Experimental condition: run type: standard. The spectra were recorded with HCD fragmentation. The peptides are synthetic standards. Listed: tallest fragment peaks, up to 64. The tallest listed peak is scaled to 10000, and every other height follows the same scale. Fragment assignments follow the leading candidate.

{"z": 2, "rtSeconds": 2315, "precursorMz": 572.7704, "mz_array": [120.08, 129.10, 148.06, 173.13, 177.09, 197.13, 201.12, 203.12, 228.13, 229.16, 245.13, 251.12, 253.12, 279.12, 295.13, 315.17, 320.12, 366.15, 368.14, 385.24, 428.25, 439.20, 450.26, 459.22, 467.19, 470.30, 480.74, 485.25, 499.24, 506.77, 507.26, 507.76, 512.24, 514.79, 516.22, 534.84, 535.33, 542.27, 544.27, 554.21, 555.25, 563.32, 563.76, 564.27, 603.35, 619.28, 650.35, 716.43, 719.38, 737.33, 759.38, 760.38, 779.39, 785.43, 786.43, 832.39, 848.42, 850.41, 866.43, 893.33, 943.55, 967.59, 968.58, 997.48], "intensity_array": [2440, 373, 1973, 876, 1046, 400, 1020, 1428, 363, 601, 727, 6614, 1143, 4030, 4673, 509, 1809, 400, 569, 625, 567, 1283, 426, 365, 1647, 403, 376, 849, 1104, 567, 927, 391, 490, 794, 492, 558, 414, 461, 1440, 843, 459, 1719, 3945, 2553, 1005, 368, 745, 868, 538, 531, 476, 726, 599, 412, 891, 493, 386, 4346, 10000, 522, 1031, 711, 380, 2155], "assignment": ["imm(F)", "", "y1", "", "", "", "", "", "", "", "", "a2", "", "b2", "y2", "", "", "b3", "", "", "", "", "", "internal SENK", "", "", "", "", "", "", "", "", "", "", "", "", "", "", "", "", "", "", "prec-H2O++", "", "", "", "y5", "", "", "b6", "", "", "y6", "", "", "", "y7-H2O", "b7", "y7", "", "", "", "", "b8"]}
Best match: FMSENKIFE
Reliability: firm, 99%
Other possibilities: none
Modifications: none
Elemental formula: C52H77N11O16S
Calculated monoisotopic mass: 1143.5270 Da
Error: -0.7 ppm
Share of listed intensity explained: 53%
Bonds covered: 6 of 8
Order not fixed by the main ion series: F1-M2, N5-K6